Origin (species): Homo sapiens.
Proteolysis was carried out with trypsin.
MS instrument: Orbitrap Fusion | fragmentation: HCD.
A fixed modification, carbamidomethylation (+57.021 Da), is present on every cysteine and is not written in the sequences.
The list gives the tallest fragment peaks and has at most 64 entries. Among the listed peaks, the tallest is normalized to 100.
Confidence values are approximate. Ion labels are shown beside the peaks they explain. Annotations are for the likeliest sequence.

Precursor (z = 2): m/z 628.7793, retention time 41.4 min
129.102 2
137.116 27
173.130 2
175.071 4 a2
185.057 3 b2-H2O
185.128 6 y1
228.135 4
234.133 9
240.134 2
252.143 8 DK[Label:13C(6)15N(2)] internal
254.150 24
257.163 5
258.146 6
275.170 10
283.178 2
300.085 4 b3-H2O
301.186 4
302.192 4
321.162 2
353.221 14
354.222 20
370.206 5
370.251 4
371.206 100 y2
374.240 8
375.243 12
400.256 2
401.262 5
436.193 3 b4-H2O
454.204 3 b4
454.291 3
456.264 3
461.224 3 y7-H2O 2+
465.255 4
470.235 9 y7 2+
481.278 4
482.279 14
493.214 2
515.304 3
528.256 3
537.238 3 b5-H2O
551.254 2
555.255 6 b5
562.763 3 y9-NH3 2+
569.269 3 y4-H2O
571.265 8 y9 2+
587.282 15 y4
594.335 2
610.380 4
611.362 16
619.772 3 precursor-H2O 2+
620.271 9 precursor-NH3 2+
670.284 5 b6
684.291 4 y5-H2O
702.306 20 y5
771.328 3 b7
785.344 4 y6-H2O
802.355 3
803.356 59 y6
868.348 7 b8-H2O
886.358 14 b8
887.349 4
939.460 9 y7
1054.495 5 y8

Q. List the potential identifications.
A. DSDK[Label:13C(6)15N(2)]TDTDWR[Label:13C(6)15N(4)]
Certainty: almost certain
Other candidates: none found

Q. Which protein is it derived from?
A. Eukaryotic translation initiation factor 4B (EIF4B, P23588), residues 191 to 200.